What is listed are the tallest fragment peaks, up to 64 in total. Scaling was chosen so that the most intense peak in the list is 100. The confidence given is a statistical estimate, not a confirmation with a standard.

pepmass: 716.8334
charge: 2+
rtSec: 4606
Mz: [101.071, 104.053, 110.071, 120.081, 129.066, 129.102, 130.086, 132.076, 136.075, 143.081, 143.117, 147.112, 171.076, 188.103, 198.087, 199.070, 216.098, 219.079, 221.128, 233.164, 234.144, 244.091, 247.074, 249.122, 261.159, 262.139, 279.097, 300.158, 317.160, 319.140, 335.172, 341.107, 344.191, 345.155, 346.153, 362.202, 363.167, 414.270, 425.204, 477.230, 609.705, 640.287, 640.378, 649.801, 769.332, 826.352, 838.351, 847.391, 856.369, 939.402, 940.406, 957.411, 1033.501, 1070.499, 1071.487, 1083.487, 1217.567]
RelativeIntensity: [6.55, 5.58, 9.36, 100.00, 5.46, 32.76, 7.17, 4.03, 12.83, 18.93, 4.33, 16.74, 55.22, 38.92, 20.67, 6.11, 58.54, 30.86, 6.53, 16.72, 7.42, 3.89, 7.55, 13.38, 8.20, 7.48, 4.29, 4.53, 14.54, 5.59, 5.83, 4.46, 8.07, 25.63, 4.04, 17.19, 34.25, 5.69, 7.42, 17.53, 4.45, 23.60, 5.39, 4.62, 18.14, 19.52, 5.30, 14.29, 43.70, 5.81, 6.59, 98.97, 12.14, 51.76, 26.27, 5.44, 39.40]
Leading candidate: NTFLTSQ(deam)YDQSK - 99%
Molecular formula: C62H93N15O24; Protein: Transcriptional activator of sulfur metabolism MET4 (MET4, P32389); Organism: Saccharomyces cerevisiae; Residues the ladder does not order: N1-T2
Peak assignments:
101.071,imm(Q)
120.081,imm(F)
129.102,y1-18
130.086,y1-17
136.075,imm(Y)
147.112,y1
188.103,a2
198.087,b2-18
199.070,b2-17
216.098,b2
221.128,int(TF-28)
233.164,int(FL-28)
234.144,y2
244.091,int(DQ)
249.122,int(TF)
261.159,int(FL)
279.097,int(YD)
335.172,a3
344.191,y3-18
345.155,b3-18
362.202,y3
363.167,b3
477.230,y4
640.287,y5
769.332,y6
838.351,y7-18
856.369,y7
939.402,b8-17
940.406,b8-17 isotope
957.411,y8
1070.499,y9
1217.567,y10

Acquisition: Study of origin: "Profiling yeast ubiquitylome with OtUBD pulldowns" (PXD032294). The sample under study is from Saccharomyces cerevisiae. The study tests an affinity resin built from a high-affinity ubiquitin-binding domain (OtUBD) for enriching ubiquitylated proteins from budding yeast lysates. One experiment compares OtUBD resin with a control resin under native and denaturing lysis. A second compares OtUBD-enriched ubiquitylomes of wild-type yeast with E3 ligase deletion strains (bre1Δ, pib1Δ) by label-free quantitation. Sample conditions: material: whole cell lysate, affinity pulldown eluate; medium: YPD; time: mid-exponential phase. The sample was digested using trypsin. What were the spectra measured on? Q Exactive.